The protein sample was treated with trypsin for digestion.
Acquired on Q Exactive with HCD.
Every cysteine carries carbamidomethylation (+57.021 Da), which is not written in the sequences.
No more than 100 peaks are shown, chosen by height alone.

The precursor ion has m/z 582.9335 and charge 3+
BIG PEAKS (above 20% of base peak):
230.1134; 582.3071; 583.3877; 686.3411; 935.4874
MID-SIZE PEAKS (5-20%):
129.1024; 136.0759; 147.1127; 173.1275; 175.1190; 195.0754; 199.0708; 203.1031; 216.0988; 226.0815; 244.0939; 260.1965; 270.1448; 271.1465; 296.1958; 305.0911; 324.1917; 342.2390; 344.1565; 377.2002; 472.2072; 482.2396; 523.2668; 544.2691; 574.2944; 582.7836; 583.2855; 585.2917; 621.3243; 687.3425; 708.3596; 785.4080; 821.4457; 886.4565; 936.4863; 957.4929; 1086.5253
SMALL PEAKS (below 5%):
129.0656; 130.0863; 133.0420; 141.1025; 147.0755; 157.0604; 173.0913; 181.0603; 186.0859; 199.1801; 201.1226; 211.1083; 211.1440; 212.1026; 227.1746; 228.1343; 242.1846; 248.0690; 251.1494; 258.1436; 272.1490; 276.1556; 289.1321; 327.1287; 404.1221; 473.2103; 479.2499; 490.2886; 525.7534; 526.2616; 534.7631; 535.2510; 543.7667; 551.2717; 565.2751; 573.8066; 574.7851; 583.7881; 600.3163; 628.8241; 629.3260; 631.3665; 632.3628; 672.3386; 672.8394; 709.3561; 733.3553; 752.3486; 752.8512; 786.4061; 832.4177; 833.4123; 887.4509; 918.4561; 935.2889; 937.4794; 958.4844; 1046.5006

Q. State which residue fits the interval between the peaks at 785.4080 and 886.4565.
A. The residue mass of threonine (T) is 101.0477, which matches the gap of 101.0485.

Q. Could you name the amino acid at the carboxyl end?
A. Arginine, i.e. R.

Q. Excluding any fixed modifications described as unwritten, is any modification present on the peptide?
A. No, none to report.

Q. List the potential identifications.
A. NECSGLEATVTICHR, secure

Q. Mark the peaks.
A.
686.3411	y5
175.1190	y1
216.0988	a2
886.4565	y7
785.4080	y6
472.2072	y3
957.4929	y8
585.2917	y4
687.3425	y5 13C
244.0939	b2
226.0815	b2-H2O
305.0911	CSG internal
1086.5253	y9
258.1436	SGL internal
752.3486	y13++
543.7667	y9++
752.8512	y13++ 13C
672.3386	y12++
628.8241	y11++
133.0420	C(cam) immonium
786.4061	y6 13C
404.1221	b3
672.8394	y12++ 13C
479.2499	y8++
534.7631	y9-H2O++
535.2510	y9-NH3++
600.3163	y10++
629.3260	y11++ 13C
473.2103	y3 13C
Probably mixed in: TQNLSMLTEK (2+), giving y1 147.1127, b2 230.1134, y2 276.1556, b3 344.1565, y3 377.2002, y4 490.2886, b5 544.2691, y5 621.3243, y6 708.3596, y7 821.4457, y8 935.4874